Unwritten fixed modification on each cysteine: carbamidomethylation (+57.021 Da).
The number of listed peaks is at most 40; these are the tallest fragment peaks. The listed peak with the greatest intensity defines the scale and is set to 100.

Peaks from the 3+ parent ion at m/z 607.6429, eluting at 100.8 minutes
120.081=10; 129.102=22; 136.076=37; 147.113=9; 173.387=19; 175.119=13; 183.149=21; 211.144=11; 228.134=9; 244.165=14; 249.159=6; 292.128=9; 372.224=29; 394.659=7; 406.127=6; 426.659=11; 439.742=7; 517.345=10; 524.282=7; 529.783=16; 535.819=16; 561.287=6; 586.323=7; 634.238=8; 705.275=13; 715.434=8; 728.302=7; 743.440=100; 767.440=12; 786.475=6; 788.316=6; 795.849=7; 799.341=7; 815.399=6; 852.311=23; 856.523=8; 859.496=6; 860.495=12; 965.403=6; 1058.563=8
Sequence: M[+15.9949]EEVEAM[+15.9949]LLPETLKR
Match confidence: 99%
Also possible: none
Formula: C77H133N19O27S2; Share of listed intensity explained: 47%; Observed mass: 1819.907 Da; Residues whose order the peaks leave open: M1-E3, V4-E5, P10-E11, T12-K14
Annotation: y1 = 175.119; y4 = 517.345; y6 = 743.440; y6++ = 372.224; y7 = 856.523; b3 = 406.127; b5 = 634.238; b6 = 705.275; b7 = 852.311; b8 = 965.403; b7-CH4SO = 788.316; internal LP-CO = 183.149; internal LP = 211.144

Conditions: The sample: organism: human gut microbiota; material: fecal microbes (stool). Digestion was done with trypsin. Instrument: Orbitrap Fusion, HCD.